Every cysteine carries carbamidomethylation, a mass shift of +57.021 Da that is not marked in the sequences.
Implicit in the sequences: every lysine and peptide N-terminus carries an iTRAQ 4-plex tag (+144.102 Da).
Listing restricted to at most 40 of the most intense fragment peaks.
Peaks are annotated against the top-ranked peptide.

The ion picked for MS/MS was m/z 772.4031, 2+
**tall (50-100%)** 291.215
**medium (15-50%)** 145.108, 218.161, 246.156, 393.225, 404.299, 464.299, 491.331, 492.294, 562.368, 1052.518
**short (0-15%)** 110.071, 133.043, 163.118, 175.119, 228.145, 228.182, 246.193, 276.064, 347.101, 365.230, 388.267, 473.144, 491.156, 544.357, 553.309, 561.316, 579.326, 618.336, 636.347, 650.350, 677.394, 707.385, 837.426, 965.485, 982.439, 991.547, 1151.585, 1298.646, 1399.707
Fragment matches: [(291.215, "y1 +K"), (404.299, "y2 +I"), (491.331, "y3 +S"), (562.368, "y4 +A"), (677.394, "y5 +D"), (837.426, "y6 +C"), (965.485, "y8 +GA"), (1052.518, "y9 +S"), (1151.585, "y10 +V"), (1298.646, "y11 +F"), (246.156, "b1 +T"), (393.225, "b2 +F"), (492.294, "b3 +V"), (579.326, "b4 +S"), (636.347, "b5 +G"), (707.385, "b6 +A"), (982.439, "b8 +CD"), (544.357, "y4-H2O"), (561.316, "b4-H2O"), (618.336, "b5-H2O"), (218.161, "a1"), (365.230, "a2"), (464.299, "a3"), (276.064, "int CD"), (347.101, "int ACD"), (133.043, "immonium C(cam)"), (145.108, "tag ion")]
Assignment: TFVSGACDASIK
Reliability: secure, 99%
Competing matches: none in contention
Modified residues: only the fixed ones
Theoretical neutral mass: 1542.7956 Da
Precursor mass error: -2.5 ppm
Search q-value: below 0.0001
Organism: Mus musculus
Observed mass: 1542.792 Da

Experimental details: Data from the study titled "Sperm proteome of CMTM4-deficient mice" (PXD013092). The biological source of the sample is Mus musculus. Sample details: material: sperm; itraq mix: Cmtm4 knockout and wild type. Proteins were digested with trypsin. Analysis was carried out on Q Exactive.